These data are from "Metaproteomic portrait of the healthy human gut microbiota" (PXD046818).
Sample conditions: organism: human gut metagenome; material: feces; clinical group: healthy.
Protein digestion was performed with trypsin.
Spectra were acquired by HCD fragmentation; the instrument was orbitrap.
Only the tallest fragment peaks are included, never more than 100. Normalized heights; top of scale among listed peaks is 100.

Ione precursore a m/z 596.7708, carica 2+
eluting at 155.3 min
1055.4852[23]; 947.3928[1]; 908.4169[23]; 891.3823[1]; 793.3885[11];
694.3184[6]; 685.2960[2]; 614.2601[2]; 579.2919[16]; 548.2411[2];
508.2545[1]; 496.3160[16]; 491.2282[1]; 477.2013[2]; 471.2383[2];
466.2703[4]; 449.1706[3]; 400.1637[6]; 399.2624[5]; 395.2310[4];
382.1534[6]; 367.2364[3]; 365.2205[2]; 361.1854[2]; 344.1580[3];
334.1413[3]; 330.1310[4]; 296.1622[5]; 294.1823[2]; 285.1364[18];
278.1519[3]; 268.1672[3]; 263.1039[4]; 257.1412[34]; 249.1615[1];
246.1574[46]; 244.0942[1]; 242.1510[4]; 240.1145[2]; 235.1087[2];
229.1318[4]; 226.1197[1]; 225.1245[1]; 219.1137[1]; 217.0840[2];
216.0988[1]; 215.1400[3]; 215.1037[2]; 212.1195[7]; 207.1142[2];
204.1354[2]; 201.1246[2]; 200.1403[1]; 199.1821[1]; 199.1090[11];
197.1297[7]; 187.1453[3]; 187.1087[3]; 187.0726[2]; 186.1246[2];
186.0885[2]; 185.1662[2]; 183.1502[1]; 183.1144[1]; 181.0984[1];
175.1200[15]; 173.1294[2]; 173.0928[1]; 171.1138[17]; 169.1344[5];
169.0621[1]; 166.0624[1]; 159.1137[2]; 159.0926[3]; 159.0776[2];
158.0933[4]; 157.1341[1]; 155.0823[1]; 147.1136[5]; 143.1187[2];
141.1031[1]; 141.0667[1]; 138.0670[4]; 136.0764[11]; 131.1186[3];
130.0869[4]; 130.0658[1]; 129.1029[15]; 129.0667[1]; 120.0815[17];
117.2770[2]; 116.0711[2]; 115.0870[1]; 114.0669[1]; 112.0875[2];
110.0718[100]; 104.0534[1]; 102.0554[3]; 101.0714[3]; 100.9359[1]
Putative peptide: HFDVDAFDAR
Posterior probability: 0.99
Runners-up: none
PTMs: none
Mass error: -3.2 ppm
Matched intensity: 64%
Measured neutral mass: 1191.527 Da
Residues the ladder does not order: none
Ion assignments: Imm-H (110.0718), Imm-R-NH3 (112.0875), Imm-F (120.0815), y1-NH3 (158.0933), int. DA-CO (159.0776), y1 (175.1200), int. DA (187.0726), int. DV-CO (187.1087), int. DV (215.1037), int. AF (219.1137), y2-NH3 (229.1318), int. FD-CO (235.1087), y2 (246.1574), a2 (257.1412), int. FD (263.1039), b2 (285.1364), int. DVD (330.1310), int. DAF (334.1413), y3-NH3 (344.1580), y3 (361.1854), b3-H2O (382.1534), b3 (400.1637), int. DAFD (449.1706), int. FDVD (477.2013), y4-NH3 (491.2282), y4 (508.2545), y5 (579.2919), b5 (614.2601), b6 (685.2960), y6 (694.3184), y7 (793.3885), y8-NH3 (891.3823), y8 (908.4169), b8 (947.3928), y9 (1055.4852)